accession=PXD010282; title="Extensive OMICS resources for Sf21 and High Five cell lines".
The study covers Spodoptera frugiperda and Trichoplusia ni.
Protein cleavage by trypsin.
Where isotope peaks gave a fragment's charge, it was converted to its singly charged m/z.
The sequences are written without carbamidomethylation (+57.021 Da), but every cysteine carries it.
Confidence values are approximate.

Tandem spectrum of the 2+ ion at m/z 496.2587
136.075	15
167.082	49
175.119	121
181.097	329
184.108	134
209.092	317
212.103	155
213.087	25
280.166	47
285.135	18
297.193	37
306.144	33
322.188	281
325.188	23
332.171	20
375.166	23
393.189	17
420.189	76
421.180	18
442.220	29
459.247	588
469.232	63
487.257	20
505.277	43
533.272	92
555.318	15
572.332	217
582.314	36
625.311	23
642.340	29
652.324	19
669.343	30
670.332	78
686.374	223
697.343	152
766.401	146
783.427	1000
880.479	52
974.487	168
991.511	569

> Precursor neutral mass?
Applying (m/z − 1.00728) × 2 yields 990.503 Da.

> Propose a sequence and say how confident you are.
(pyro)-QPPNIHFR
Conf.: 0.99
Close rivals: nothing close

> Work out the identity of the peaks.
y6+ (783.427), y3+ (459.247), parent+ (991.511), a2+ (181.097), b2+ (209.092), y2+ (322.188), y5+ (686.374), y4+ (572.332), int(PN) (212.103), y6-NH3+ (766.401), int(PN-CO) (184.108), y1+ (175.119), b5+ (533.272), b6+ (670.332), b4+ (420.189), y7+ (880.479), a5+ (505.277), b3+ (306.144), y5-NH3+ (669.343), a6+ (642.340), y3-NH3+ (442.220), int(PNI) (325.188), parent-H2O++ (487.257), b6-H2O+ (652.324), int(HF) (285.135)

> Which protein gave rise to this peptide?
GTP-binding protein 128up (LOC118269447, A0A2H1W811, Spodoptera frugiperda), residues 174 to 181; it is shared, with other genes numbering 1.

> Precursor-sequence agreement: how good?
Against the calculated m/z of 496.2591, the error is -0.7 ppm.

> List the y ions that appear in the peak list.
y1, y2, y3, y4, y5, y6 and y7.

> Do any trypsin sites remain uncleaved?
Zero.